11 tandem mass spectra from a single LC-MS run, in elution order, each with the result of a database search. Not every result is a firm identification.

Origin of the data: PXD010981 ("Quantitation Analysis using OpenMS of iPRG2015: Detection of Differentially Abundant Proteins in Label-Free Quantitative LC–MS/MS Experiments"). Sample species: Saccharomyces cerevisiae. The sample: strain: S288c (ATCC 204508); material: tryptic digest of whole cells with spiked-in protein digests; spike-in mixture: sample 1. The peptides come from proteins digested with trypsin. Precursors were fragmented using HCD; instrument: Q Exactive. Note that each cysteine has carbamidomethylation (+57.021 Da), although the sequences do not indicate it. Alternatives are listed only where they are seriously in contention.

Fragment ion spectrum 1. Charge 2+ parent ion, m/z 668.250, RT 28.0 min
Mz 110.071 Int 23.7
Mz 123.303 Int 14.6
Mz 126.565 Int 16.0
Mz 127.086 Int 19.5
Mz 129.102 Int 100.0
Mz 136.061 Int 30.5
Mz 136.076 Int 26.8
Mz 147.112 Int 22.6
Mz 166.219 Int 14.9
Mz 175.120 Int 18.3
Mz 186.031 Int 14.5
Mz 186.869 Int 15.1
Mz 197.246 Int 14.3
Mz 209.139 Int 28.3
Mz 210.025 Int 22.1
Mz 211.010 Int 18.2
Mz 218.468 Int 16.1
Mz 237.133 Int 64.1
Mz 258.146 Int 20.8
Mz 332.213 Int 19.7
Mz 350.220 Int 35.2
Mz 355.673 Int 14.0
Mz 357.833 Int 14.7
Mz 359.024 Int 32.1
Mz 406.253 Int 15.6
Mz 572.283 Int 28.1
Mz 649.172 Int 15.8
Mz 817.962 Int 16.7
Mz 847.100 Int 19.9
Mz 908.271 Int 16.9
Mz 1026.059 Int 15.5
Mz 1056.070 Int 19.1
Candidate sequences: unassigned
Measured neutral mass: 1334.485 Da

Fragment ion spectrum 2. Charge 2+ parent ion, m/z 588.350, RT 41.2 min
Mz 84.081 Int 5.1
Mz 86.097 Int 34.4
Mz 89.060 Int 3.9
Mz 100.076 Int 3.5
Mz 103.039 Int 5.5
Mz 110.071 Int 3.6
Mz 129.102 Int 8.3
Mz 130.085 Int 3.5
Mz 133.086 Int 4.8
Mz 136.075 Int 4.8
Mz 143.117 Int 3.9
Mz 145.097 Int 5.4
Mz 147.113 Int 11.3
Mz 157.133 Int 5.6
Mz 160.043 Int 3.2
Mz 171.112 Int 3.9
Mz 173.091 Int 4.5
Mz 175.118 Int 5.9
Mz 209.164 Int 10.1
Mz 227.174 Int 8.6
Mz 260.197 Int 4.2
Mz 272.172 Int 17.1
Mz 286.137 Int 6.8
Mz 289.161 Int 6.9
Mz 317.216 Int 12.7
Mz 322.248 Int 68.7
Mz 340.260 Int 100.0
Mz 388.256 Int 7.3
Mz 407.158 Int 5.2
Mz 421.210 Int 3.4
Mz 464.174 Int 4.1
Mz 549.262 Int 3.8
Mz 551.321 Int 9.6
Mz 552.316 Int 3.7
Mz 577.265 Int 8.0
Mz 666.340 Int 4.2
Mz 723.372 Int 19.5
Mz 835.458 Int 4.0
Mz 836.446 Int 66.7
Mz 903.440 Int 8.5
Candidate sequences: unassigned
Measured neutral mass: 1174.685 Da

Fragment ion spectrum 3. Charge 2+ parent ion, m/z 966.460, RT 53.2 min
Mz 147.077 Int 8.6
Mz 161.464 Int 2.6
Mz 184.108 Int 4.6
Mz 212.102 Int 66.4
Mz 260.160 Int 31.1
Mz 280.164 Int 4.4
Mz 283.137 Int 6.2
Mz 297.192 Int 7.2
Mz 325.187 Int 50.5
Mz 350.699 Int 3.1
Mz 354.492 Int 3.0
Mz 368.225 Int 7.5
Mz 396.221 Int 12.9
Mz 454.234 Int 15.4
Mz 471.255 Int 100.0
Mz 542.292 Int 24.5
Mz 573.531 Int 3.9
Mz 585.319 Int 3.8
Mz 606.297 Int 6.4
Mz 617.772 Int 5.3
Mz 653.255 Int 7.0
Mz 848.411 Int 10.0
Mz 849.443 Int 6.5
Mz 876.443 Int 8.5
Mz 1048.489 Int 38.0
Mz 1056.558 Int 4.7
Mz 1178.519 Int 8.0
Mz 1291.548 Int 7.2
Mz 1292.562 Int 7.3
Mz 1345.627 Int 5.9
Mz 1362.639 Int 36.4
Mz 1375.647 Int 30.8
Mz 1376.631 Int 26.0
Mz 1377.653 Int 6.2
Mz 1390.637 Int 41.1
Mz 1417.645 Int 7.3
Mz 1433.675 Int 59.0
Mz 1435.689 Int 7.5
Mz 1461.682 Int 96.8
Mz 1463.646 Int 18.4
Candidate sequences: no reliable match
Measured neutral mass: 1930.905 Da

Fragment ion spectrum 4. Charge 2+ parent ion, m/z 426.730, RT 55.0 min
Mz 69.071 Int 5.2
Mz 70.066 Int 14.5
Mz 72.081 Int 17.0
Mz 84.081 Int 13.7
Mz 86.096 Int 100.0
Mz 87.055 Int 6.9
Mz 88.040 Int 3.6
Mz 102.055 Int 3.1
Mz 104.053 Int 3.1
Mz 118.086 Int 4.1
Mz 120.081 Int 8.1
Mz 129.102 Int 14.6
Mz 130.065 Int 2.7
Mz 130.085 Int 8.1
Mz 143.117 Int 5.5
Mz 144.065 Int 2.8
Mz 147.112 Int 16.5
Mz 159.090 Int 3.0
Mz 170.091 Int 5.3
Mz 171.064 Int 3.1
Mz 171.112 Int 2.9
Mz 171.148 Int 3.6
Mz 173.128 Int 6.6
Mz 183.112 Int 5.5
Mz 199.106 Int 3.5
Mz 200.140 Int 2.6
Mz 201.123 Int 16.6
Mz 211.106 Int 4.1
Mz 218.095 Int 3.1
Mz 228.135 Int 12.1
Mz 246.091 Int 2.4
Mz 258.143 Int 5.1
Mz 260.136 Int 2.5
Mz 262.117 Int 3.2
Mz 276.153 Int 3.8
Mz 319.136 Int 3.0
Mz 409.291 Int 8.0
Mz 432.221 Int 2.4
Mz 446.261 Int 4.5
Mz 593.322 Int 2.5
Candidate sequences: no peptide assigned
Measured neutral mass: 851.445 Da

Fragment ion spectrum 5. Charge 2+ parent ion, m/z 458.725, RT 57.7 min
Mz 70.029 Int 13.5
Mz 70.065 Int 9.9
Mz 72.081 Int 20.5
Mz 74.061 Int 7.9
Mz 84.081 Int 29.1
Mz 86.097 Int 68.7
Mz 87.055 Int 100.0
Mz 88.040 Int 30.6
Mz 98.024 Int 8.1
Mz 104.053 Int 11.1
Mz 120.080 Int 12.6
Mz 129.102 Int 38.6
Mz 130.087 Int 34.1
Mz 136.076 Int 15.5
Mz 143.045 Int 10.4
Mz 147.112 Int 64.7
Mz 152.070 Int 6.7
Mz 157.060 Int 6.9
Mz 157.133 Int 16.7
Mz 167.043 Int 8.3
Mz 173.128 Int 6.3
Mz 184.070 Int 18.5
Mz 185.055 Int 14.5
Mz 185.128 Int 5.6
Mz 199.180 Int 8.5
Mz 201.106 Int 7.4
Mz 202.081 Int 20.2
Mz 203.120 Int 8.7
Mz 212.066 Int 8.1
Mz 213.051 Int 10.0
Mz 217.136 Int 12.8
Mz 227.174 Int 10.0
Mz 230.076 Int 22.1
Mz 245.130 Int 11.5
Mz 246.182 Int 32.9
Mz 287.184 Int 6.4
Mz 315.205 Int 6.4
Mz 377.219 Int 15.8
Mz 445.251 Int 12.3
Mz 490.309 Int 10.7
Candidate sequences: no peptide assigned
Measured neutral mass: 915.435 Da

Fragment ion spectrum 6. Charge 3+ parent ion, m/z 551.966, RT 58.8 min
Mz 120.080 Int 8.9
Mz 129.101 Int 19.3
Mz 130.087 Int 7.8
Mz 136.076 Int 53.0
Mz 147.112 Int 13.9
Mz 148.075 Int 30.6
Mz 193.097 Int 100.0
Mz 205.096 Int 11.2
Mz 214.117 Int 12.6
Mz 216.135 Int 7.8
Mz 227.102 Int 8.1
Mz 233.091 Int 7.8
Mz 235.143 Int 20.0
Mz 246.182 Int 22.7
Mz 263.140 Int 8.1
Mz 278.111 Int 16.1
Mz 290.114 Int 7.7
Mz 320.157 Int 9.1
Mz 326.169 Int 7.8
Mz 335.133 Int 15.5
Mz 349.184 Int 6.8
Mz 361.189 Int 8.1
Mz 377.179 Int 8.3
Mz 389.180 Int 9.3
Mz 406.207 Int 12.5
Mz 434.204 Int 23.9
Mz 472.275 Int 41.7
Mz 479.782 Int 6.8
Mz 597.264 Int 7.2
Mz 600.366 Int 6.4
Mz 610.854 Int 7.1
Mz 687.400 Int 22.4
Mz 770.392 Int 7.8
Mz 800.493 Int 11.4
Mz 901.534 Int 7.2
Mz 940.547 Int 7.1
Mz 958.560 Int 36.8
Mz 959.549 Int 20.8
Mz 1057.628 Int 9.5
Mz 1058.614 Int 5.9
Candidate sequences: no confident match
Measured neutral mass: 1652.876 Da

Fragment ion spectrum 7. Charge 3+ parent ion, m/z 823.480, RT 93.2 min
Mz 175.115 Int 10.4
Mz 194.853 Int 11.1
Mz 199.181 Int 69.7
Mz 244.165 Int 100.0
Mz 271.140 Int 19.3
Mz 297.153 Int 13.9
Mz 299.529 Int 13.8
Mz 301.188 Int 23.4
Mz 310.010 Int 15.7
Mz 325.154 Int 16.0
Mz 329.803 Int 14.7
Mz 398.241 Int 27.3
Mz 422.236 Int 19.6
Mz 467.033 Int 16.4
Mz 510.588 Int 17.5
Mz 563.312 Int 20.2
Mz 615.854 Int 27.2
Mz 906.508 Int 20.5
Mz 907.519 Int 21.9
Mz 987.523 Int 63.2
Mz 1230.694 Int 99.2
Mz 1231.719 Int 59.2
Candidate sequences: unidentified
Measured neutral mass: 2467.418 Da

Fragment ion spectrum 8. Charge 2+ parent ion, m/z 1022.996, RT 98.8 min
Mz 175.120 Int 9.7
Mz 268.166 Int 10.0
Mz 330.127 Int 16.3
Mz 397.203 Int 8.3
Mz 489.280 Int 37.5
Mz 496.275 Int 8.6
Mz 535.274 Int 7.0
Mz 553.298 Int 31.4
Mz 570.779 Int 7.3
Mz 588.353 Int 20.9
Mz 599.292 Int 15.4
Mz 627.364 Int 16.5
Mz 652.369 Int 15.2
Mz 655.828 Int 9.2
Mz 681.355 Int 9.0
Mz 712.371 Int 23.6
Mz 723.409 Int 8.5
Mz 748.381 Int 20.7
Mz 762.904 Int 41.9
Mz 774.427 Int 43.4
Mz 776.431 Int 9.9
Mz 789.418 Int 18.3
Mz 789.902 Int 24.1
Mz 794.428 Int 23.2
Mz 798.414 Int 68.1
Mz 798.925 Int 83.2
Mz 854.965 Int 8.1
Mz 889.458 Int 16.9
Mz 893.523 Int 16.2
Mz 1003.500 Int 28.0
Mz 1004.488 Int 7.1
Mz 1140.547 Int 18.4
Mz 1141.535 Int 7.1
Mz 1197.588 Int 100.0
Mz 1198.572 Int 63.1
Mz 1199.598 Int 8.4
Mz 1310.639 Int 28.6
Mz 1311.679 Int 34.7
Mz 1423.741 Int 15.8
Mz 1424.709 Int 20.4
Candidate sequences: no reliable match
Measured neutral mass: 2043.977 Da

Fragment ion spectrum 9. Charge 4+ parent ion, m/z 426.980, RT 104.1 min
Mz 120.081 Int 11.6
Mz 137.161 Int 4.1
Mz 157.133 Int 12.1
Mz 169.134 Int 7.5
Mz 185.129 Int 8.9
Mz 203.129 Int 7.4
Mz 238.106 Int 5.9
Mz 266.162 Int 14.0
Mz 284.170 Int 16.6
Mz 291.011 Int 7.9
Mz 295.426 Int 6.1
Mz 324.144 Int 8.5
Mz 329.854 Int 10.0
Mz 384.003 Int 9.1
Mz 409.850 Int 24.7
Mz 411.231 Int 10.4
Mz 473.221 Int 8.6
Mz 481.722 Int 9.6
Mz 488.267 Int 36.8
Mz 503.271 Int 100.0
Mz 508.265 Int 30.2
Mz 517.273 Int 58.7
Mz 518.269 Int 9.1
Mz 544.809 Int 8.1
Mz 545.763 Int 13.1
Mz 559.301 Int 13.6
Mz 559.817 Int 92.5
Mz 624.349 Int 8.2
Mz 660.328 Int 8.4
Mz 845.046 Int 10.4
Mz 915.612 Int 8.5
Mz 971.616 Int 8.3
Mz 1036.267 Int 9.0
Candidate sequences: no reliable match
Measured neutral mass: 1703.891 Da

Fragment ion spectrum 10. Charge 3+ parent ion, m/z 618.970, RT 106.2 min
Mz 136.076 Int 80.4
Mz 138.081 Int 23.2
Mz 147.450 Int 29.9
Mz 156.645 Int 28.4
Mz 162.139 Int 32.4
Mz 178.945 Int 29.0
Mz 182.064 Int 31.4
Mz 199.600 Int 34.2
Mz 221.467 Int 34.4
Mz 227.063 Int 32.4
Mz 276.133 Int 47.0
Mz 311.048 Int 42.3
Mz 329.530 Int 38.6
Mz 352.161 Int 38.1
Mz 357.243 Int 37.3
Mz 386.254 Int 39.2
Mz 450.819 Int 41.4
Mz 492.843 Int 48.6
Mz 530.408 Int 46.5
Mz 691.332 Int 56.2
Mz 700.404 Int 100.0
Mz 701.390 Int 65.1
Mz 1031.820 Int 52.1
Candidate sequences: not identified
Measured neutral mass: 1853.888 Da

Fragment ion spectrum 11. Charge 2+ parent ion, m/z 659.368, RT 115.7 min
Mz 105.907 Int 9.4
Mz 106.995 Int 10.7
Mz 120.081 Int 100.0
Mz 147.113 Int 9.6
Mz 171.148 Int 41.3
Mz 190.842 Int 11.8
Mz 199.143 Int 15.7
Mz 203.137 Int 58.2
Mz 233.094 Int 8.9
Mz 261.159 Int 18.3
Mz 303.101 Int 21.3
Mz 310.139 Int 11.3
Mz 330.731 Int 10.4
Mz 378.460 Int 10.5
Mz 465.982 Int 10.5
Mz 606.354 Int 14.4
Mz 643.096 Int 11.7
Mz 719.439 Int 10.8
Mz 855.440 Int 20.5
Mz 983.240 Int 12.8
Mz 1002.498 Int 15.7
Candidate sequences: none found
Measured neutral mass: 1316.721 Da